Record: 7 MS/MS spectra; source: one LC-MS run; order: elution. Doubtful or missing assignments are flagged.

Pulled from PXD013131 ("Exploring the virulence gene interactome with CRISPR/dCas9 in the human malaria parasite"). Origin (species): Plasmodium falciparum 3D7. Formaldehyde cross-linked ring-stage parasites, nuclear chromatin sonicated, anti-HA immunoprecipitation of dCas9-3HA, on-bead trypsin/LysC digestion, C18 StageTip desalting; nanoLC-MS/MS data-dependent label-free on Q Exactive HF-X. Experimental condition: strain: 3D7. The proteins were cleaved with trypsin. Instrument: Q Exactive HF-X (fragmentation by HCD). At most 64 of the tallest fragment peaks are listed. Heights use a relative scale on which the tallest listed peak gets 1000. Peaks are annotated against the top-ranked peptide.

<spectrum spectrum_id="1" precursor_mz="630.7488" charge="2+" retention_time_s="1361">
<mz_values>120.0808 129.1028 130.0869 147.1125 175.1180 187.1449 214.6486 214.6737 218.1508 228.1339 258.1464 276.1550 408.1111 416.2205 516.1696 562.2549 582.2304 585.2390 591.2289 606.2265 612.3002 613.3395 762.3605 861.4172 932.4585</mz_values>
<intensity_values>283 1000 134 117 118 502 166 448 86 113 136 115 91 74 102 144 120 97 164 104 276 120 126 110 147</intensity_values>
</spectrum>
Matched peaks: -
What it could be: unassigned
Observed mass: 1259.483 Da

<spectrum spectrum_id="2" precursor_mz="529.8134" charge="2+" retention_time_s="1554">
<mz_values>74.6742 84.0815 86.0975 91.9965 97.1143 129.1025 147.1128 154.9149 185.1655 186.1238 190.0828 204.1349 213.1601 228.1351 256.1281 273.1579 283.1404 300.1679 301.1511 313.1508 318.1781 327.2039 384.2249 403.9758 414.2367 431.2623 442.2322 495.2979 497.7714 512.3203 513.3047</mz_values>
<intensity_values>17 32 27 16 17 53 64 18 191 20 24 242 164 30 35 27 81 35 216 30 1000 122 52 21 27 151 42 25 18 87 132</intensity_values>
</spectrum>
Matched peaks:
- 147.1128: y1+
- 186.1238: b2+
- 301.1511: b3+
- 414.2367: b4+
- 513.3047: b5+
- 129.1025: y1-H2O+
- 283.1404: b3-H2O+
- 495.2979: b5-H2O+
- 273.1579: a3+
- 84.0815: immonium K-NH3
- 86.0975: immonium L/I
What it could be: {"KGDIVQASLK": 0.80}
Observed mass: 1057.612 Da

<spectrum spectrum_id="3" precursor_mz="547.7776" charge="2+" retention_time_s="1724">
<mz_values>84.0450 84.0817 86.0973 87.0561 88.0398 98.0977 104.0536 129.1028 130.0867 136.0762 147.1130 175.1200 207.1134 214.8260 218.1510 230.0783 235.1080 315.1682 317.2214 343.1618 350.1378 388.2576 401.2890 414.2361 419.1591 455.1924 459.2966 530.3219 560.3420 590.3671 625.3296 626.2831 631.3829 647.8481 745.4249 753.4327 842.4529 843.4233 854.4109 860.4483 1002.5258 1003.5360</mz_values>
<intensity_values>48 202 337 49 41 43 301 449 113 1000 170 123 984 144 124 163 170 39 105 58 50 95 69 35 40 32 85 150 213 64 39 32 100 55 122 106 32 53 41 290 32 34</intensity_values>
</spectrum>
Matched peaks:
- 147.1130: y1+
- 631.3829: y5+
- 745.4249: y6+
- 860.4483: y7+
- 235.1080: b2+
- 350.1378: b3+
- 129.1028: y1-H2O+
- 130.0867: y1-NH3+
- 842.4529: y7-H2O+
- 843.4233: y7-NH3+
- 207.1134: a2+
- 84.0450: immonium E-H2O
- 84.0817: immonium K-NH3
- 86.0973: immonium L/I
- 87.0561: immonium N
- 88.0398: immonium D
What it could be: {"FSDNKELNK": 0.75}
Observed mass: 1093.541 Da

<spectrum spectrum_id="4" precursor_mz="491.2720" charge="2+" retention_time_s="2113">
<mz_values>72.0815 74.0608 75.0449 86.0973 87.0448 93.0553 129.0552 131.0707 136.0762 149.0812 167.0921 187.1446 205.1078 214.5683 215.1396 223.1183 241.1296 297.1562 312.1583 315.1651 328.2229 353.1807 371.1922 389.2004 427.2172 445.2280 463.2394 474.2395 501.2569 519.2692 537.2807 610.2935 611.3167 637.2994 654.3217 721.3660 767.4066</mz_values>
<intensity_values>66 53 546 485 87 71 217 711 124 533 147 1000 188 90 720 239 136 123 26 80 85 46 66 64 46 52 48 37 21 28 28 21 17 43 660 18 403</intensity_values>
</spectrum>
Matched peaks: -
What it could be: none found
Observed mass: 980.529 Da

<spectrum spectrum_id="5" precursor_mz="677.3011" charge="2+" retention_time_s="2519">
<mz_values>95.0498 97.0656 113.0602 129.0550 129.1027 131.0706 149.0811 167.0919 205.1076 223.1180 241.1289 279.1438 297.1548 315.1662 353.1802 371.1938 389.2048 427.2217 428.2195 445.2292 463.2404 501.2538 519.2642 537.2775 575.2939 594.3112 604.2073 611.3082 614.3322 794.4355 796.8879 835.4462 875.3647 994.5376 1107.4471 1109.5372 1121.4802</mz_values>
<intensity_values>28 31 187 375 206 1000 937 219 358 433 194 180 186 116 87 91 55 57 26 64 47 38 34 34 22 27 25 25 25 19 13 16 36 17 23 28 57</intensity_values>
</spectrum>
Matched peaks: -
What it could be: no reliable match
Observed mass: 1352.588 Da

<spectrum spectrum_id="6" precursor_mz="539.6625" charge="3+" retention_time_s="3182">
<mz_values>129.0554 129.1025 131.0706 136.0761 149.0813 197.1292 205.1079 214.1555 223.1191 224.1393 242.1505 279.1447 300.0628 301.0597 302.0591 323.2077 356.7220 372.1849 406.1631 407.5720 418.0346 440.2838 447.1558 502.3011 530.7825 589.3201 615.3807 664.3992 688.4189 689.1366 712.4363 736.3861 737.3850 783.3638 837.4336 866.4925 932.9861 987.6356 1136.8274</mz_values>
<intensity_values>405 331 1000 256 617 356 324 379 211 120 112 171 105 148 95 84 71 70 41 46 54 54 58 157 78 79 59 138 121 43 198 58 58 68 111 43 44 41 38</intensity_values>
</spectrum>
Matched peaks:
- 502.3011: y4+
- 615.3807: y5+
- 712.4363: y6+
- 356.7220: y6++
- 688.4189: y12++
- 242.1505: b2+
- 129.1025: y1-H2O+
- 372.1849: y3-NH3+
- 224.1393: b2-H2O+
- 323.2077: b6-H2O++
- 214.1555: a2+
- 664.3992: internal PPKVLE
What it could be: {"QLPPKVLEPIIQNK": 0.90}
Modifications: none; Precursor error: -0.3 ppm; Observed mass: 1615.966 Da; Stretches of unproven order: Q1-L2, P3-E8, I11-K14

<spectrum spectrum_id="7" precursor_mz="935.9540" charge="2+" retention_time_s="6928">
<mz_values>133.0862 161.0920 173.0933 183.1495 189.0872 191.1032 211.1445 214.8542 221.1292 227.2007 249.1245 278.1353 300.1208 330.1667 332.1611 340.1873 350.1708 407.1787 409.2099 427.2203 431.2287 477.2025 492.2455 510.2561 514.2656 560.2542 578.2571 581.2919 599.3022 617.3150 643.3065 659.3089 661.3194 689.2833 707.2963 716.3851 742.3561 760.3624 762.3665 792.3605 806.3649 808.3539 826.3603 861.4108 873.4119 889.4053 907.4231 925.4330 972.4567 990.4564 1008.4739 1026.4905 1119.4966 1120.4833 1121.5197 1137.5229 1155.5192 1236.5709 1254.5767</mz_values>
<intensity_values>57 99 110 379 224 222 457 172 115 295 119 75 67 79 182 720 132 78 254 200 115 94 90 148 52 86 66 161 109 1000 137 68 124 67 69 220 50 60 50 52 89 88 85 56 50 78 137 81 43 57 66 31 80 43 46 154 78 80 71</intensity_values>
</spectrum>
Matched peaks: -
What it could be: none found
Observed mass: 1869.893 Da